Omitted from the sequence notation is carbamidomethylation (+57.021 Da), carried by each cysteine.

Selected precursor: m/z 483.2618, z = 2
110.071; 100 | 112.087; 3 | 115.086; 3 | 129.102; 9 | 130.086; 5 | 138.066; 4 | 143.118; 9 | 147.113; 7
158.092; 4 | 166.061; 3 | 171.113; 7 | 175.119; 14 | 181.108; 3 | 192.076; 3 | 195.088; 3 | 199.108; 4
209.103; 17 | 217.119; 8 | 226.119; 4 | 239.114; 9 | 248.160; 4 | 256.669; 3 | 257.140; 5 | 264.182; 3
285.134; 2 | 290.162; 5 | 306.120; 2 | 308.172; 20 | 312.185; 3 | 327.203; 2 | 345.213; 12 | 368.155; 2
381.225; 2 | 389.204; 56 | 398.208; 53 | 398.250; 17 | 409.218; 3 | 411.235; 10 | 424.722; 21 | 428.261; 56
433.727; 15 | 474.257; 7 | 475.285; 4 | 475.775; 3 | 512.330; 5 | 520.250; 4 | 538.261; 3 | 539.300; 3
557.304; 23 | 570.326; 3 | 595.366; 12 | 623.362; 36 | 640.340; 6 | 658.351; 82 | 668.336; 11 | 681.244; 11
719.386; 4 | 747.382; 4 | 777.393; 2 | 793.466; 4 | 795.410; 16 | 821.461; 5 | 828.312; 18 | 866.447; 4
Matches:
- VAHTEPGVR	99%
Mods: none
Formula: C41H68N14O13
Calculated mass: 964.5090 Da
Explained intensity: 71%
Bonds covered: 6 of 8
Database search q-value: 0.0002
Precursor neutral mass: 964.509 Da
Termini: one end was not made by the enzyme
Annotation:
110.071; 100 immonium H | 112.087; 3 immonium R-NH3 | 115.086; 3 ? | 129.102; 9 ? | 130.086; 5 ? | 138.066; 4 ? | 143.118; 9 a2 | 147.113; 7 ?
158.092; 4 y1-NH3 | 166.061; 3 ? | 171.113; 7 b2 | 175.119; 14 y1 | 181.108; 3 int AH-CO | 192.076; 3 ? | 195.088; 3 ? | 199.108; 4 ?
209.103; 17 int AH | 217.119; 8 ? | 226.119; 4 ? | 239.114; 9 int HT | 248.160; 4 ? | 256.669; 3 ? | 257.140; 5 ? | 264.182; 3 ?
285.134; 2 ? | 290.162; 5 b3-H2O | 306.120; 2 ? | 308.172; 20 b3 | 312.185; 3 ? | 327.203; 2 ? | 345.213; 12 ? | 368.155; 2 int HTE
381.225; 2 a4 | 389.204; 56 y7-H2O²⁺ | 398.208; 53 y7²⁺ | 398.250; 17 ? | 409.218; 3 b4 | 411.235; 10 y4-NH3 | 424.722; 21 y8-H2O²⁺ | 428.261; 56 y4
433.727; 15 y8²⁺ | 474.257; 7 p-H2O²⁺ | 475.285; 4 ? | 475.775; 3 ? | 512.330; 5 ? | 520.250; 4 b5-H2O | 538.261; 3 b5 | 539.300; 3 ?
557.304; 23 y5 | 570.326; 3 ? | 595.366; 12 ? | 623.362; 36 ? | 640.340; 6 y6-H2O | 658.351; 82 y6 | 668.336; 11 ? | 681.244; 11 ?
719.386; 4 ? | 747.382; 4 ? | 777.393; 2 y7-H2O | 793.466; 4 ? | 795.410; 16 y7 | 821.461; 5 ? | 828.312; 18 ? | 866.447; 4 y8

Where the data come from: For digestion, trypsin was used. Instrument = Orbitrap Exploris 480; fragmentation = HCD.